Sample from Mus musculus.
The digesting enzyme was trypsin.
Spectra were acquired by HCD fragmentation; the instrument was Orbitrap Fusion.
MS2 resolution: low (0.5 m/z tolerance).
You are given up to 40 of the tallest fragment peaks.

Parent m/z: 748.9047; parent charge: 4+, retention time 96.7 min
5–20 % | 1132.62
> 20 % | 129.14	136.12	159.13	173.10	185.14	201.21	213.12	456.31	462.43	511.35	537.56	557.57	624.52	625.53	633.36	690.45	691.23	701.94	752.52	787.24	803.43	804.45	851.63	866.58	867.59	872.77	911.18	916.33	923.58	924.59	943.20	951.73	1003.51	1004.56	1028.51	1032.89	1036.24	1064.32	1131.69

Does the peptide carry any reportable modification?
No modification to report.

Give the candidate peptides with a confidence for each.
RLQLLQNGPAAEEGLSALQSILSFSHGR
Confidence: 99%

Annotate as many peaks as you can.
m/z 185.14: y3++
m/z 456.31: y4
m/z 690.45: y6
m/z 803.43: y7
m/z 1003.51: y9
m/z 1131.69: y10
m/z 787.24: y15++
m/z 851.63: y16++
m/z 916.33: y17++
m/z 951.73: y18++
m/z 1064.32: y21++
m/z 511.35: b4
m/z 624.52: b5
m/z 752.52: b6
m/z 866.58: b7
m/z 923.58: b8
m/z 462.43: b8++
m/z 537.56: b10-H2O++
m/z 129.14: a1
m/z 625.53: b5 iso1
m/z 924.59: b8 iso1
m/z 1004.56: y9 iso1
m/z 1132.62: y10 iso1